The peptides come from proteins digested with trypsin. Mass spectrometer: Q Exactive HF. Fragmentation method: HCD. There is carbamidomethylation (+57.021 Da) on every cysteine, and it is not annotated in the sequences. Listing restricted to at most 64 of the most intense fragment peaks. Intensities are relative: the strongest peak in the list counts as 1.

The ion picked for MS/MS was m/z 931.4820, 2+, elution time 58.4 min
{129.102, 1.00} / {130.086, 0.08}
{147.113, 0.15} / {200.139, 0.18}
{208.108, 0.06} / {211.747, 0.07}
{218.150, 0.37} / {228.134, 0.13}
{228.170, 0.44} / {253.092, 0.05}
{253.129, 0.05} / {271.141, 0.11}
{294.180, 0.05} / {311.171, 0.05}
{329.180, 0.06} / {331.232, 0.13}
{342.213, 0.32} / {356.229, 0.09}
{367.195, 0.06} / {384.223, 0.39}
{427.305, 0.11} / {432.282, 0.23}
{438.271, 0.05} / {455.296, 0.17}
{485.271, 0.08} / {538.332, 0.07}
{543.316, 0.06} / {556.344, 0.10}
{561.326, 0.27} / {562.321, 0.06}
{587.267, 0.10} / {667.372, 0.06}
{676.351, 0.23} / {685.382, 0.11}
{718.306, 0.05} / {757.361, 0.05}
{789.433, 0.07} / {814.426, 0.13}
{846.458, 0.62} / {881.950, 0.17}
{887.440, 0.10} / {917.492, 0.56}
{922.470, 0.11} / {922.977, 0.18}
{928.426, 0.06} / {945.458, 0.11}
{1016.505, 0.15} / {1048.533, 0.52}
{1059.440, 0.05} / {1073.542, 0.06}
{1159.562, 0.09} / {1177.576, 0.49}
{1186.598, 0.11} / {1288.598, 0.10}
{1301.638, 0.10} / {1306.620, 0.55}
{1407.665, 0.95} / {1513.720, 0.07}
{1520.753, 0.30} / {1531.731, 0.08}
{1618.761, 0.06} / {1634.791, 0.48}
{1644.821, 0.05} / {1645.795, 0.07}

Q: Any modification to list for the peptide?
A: No modifications to list.

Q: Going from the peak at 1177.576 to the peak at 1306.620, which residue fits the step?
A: It works out to 129.044, which fits glutamate (E) (residue mass 129.043).

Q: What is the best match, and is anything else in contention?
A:
1. VKNLTEEMAGLDETIAK	secure, 99%

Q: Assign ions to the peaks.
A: 129.102 y1-H2O | 1407.665 y13 | 846.458 y8 | 917.492 y9 | 1306.620 y12 | 1048.533 y10 | 1177.576 y11 | 1634.791 y15 | 228.170 b2 | 218.150 y2 | 342.213 b3 | 1520.753 y14 | 561.326 y5 | 432.282 y4 | 676.351 y6 | 922.977 p-NH3(2+) | 200.139 y2-H2O | 455.296 b4 | 881.950 y16(2+) | 1016.505 b9 | 147.113 y1 | 814.426 b7 | 331.232 y3 | 228.134 internal-NL | 685.382 b6 | 922.470 p-H2O(2+) | 427.305 a4 | 556.344 b5 | 1301.638 b12 | 1288.598 y12-H2O | 1159.562 y11-H2O | 356.229 internal-KNL | 1531.731 b14 | 130.086 y1-NH3 | 789.433 y7 | 538.332 b5-H2O | 1513.720 b14-H2O | 329.180 internal-NLT | 667.372 b6-H2O | 543.316 y5-H2O | 311.171 internal-NLT-H2O | 757.361 b14-H2O(2+) | 438.271 b4-NH3 | 1644.821 b15

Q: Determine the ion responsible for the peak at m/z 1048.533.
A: The ion y10 gives the peak at m/z 1048.533; it corresponds to the last 10 residues (MAGLDETIAK), charge 1+.